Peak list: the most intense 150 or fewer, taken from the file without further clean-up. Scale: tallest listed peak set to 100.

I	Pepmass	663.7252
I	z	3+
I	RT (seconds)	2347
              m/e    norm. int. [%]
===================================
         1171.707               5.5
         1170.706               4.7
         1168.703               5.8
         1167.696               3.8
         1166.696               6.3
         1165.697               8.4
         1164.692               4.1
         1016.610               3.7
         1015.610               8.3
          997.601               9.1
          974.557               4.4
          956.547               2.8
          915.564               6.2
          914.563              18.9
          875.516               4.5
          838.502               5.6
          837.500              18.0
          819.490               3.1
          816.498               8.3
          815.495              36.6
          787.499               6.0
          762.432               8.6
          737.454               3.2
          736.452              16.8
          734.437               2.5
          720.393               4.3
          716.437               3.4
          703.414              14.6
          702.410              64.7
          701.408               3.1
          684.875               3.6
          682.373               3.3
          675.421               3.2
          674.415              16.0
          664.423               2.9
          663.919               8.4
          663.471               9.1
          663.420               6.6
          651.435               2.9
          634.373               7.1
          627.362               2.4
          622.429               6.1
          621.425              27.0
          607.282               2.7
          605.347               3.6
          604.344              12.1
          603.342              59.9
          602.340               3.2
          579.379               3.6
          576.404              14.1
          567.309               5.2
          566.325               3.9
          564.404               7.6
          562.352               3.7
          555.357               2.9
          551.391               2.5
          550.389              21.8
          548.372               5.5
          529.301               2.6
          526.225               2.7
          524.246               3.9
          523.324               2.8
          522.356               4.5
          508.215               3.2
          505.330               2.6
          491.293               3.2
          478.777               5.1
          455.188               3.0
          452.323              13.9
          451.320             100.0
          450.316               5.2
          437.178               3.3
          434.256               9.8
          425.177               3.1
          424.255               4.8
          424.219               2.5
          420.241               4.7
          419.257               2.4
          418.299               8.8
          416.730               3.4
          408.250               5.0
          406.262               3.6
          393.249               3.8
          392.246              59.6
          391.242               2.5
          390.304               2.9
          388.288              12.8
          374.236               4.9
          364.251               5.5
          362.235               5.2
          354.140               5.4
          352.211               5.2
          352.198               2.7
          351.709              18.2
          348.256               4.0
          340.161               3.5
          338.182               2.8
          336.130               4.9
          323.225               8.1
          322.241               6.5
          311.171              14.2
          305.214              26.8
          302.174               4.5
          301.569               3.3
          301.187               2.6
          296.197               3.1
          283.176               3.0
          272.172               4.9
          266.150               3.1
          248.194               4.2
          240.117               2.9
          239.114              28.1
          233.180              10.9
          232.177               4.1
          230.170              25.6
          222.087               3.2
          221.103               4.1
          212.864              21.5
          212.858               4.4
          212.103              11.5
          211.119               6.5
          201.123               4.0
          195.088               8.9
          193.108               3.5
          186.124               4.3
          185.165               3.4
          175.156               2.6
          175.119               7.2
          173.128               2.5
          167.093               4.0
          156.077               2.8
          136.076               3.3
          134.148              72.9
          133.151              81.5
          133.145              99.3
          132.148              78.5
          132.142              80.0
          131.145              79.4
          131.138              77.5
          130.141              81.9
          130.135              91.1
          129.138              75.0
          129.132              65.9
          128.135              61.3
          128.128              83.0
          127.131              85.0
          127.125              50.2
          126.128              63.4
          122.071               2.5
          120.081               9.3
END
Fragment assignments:
reporter: 126.128
reporter: 127.125
reporter: 127.131
reporter: 128.128
reporter: 128.135
reporter: 129.132
reporter: 129.138
reporter: 130.135
reporter: 130.141
reporter: 131.138
reporter: 131.145
reporter: 132.142
reporter: 132.148
reporter: 133.145
reporter: 133.151
reporter: 134.148
int VT-CO: 173.128
int VT: 201.123
int TH-CO: 211.119
int PN: 212.103
int TH-H2O: 221.103
int TH: 239.114
int TH isotope: 240.117
intact tag: 305.214
int PNV: 311.171
int HTD-H2O: 336.130
int VTH: 338.182
int THT: 340.161
int HTD: 354.140
a1+: 364.251
b1+: 392.246
b1+ isotope: 393.249
y5++: 419.257
int PNVL: 424.255
int HTDA: 425.177
y1+: 451.320
y1+ isotope: 452.323
int THTD: 455.188
y6-H2O++: 478.777
int PNVLV: 523.324
y7-H2O++: 529.301
y2+: 550.389
y2+ isotope: 551.391
b3+: 603.342
b3+ isotope: 604.344
b3+ 2nd isotope: 605.347
y3+: 621.425
y3+ isotope: 622.429
b9++: 627.362
a4+: 674.415
a4+ isotope: 675.421
b10++: 684.875
b4+: 702.410
b4+ isotope: 703.414
b11++: 720.393
y4+: 736.452
y4+ isotope: 737.454
a5+: 787.499
b5+: 815.495
b5+ isotope: 816.498
y5-H2O+: 819.490
y5+: 837.500
y5+ isotope: 838.502
b6+: 914.563
b6+ isotope: 915.564
y6-H2O+: 956.547
y6+: 974.557
b7-H2O+: 997.601
b7+: 1015.610
b7+ isotope: 1016.610
Best candidate: (+304.21)-SPNVLVTHTDAVK(+304.21)
Estimated probability: 0.99
Elemental formula: C76[13C]14H151N19[15N]4O26; Calculated mass: 1988.1552 Da; Precursor mass error: -0.7 ppm; Share of listed intensity explained: 81%; Bond coverage: 11 of 12; Protein: Mitogen-activated protein kinase kinase kinase 13 (Map3k13, F7FMK8); Protein positions: 282-294; Organism: Rattus norvegicus; Stretches of unproven order: P2-N3

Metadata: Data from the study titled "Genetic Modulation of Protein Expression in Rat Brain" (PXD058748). Source organism: Rattus norvegicus. Sample details: material: whole brain. The digesting enzyme was trypsin. The instrument was Orbitrap Fusion, and the fragmentation method was HCD.